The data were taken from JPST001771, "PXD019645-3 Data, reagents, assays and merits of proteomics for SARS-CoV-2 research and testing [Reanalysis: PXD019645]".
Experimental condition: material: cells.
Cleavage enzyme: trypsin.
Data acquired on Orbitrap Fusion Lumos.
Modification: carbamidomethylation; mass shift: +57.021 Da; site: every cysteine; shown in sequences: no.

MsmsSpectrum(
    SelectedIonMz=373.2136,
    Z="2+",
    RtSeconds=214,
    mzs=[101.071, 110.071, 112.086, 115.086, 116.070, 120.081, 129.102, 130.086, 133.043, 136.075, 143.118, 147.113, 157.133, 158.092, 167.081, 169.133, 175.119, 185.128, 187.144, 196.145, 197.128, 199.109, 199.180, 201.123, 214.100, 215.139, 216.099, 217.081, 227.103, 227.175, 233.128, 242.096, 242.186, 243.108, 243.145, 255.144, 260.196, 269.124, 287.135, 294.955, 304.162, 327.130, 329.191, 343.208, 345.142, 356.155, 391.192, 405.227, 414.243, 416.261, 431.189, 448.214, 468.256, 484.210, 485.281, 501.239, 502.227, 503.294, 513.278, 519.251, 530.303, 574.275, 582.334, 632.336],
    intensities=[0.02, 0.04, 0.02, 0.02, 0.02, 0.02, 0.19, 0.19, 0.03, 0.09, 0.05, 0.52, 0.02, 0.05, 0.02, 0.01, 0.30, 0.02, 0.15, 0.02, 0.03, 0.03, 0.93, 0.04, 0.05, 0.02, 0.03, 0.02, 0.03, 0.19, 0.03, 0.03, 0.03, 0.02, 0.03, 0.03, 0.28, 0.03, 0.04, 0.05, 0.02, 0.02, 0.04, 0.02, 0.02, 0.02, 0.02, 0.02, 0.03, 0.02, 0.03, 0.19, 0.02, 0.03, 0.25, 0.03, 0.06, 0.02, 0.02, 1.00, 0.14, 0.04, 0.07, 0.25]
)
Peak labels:
mz,ion
112.086,immonium R-NH3
157.133,internal-LA-CO
158.092,y1-NH3
175.119,y1
185.128,internal-LA
199.180,a2
216.099,y4-NH3++
217.081,internal-SE
227.175,b2
287.135,y2-NH3
304.162,y2
345.142,internal-AGSE
391.192,y3
431.189,y4-NH3
448.214,y4
501.239,y5-H2O
502.227,y5-NH3
519.251,y5
632.336,y6
Call: LLAGSER
Match probability: 99%
Also possible: none
Modified residues: none
Mass error: -0.5 ppm
Explained intensity: 53%
Bonds covered: 6 of 6
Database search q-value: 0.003
Observed mass: 744.413 Da
Order not shown by the fragments: none